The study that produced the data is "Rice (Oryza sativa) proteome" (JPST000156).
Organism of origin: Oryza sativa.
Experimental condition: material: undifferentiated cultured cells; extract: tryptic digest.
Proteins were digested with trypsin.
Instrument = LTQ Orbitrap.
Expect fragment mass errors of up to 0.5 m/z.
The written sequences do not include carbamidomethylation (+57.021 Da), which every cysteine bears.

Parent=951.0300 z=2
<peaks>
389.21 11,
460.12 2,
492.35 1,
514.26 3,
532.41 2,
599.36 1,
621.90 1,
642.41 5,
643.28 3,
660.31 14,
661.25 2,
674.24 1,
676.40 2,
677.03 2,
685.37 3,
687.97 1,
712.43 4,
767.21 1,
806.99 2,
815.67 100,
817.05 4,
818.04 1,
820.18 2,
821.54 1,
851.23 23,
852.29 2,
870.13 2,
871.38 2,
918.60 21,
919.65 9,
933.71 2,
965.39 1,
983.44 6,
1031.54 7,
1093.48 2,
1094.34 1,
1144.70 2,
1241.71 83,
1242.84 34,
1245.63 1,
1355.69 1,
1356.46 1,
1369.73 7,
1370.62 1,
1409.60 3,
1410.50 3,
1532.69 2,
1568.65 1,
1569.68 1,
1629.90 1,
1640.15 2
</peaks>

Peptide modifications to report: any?
No reportable modification.

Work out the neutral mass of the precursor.
Take the m/z, subtract 1.00728, multiply what remains by 2, and you get 1900.045 Da.

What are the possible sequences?
SLAPYQPILPFEVLSAR
Certainty: confident
Close rivals: none

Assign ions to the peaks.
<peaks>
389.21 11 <?>,
460.12 2 <?>,
492.35 1 <?>,
514.26 3 <b5-H2O>,
532.41 2 <?>,
599.36 1 <?>,
621.90 1 <?>,
642.41 5 <b6-H2O>,
643.28 3 <?>,
660.31 14 <b6>,
661.25 2 <b6+i>,
674.24 1 <?>,
676.40 2 <y12-H2O^2>,
677.03 2 <?>,
685.37 3 <y12^2>,
687.97 1 <?>,
712.43 4 <?>,
767.21 1 <?>,
806.99 2 <?>,
815.67 100 <y14^2>,
817.05 4 <?>,
818.04 1 <?>,
820.18 2 <?>,
821.54 1 <?>,
851.23 23 <y15^2>,
852.29 2 <?>,
870.13 2 <?>,
871.38 2 <?>,
918.60 21 <y8>,
919.65 9 <y8+i>,
933.71 2 <?>,
965.39 1 <?>,
983.44 6 <b9>,
1031.54 7 <y9>,
1093.48 2 <?>,
1094.34 1 <?>,
1144.70 2 <?>,
1241.71 83 <y11>,
1242.84 34 <y11+i>,
1245.63 1 <?>,
1355.69 1 <?>,
1356.46 1 <?>,
1369.73 7 <y12>,
1370.62 1 <y12+i>,
1409.60 3 <?>,
1410.50 3 <?>,
1532.69 2 <?>,
1568.65 1 <?>,
1569.68 1 <?>,
1629.90 1 <?>,
1640.15 2 <?>
</peaks>

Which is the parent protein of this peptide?
histidinol-phosphate transaminase (Os02g0709200, Q0DY86), residues 74 to 90; number of other genes with the same peptide: 2.